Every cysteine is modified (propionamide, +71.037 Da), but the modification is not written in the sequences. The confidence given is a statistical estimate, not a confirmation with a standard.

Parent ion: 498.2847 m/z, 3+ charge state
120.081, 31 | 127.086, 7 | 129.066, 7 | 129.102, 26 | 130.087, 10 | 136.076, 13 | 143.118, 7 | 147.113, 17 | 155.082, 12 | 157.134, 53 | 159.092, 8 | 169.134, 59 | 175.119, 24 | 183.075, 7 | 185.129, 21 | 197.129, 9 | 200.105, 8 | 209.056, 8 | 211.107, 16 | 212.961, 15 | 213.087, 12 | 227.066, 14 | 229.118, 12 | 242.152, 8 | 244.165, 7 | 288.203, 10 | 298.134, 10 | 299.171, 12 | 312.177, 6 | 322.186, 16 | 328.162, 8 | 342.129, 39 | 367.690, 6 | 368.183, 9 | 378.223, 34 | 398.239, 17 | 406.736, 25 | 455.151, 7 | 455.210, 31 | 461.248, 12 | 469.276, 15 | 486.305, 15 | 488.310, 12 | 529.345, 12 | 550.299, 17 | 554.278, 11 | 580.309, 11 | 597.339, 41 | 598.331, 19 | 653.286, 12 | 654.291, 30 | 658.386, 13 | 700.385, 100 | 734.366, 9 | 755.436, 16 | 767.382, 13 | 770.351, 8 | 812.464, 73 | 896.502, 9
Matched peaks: {"147.113": "y1 +K", "488.310": "y4 +EIV", "700.385": "y6 +PD", "896.502": "y8 +PV", "398.239": "b4", "469.276": "b5 +A", "597.339": "b6 +Q", "130.087": "y1-NH3", "580.309": "b6-NH3", "129.102": "a2", "299.171": "internal GLQ", "328.162": "internal QAQ", "342.129": "internal PDE", "455.210": "internal PDEI", "554.278": "internal PDEIV"}
Best hit: VGLQAQPVPDEIVK (90%)
PTMs: none | Chemical formula: C67H113N17O21 | Share of listed intensity explained: 33% | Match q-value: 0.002 | From protein: Ankyrin 3 (ANK3, A0AAA9RXF1) | Taxon: Bos taurus | Observed mass: 1491.832 Da

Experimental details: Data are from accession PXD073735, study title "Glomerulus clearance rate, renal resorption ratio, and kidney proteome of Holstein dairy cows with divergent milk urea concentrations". Organism of origin: Bos taurus. Digest: trypsin. These spectra were measured on Q Exactive HF.